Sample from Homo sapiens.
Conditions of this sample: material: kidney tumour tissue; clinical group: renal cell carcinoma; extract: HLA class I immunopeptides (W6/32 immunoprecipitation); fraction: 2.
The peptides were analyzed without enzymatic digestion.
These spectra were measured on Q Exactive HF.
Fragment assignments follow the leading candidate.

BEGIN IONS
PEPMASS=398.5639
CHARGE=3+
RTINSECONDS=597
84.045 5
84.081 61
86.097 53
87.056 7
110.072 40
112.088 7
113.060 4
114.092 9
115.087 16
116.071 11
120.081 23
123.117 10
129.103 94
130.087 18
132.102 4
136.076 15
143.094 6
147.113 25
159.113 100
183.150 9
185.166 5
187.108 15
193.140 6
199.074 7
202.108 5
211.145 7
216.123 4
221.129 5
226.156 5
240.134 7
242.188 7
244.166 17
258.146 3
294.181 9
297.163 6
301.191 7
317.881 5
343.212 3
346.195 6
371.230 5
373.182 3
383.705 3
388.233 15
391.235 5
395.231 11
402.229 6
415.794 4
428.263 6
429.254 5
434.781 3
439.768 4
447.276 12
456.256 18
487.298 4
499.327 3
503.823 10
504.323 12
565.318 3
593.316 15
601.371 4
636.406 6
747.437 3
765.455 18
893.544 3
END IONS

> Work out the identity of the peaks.
y1 +K = 147.113 | y2 +P = 244.166 | y3 +F = 391.235 | y4 +L = 504.323 | y5 +P = 601.371 | y5++ = 301.191 | b4 = 456.256 | b5 +H = 593.316 | b5++ = 297.163 | b7++ +PL = 402.229 | y1-H2O = 129.103 | y1-NH3 = 130.087 | y2-H2O = 226.156 | y4-NH3 = 487.298 | a4 = 428.263 | a5 = 565.318 | immonium E-H2O = 84.045 | immonium K-NH3 = 84.081 | immonium L/I = 86.097 | immonium H = 110.072 | immonium R-NH3 = 112.088 | immonium F = 120.081

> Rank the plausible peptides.
- RGLEHPLFPK - 0.99

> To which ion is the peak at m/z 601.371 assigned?
mz=601.371; ion=y5; description=the last 5 residues (PLFPK), charge 1+

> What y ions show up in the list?
y1, y2, y3, y4 and y5.

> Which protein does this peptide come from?
SLIT-ROBO Rho GTPase-activating protein 2 (SRGAP2, O75044), residues 570 to 579.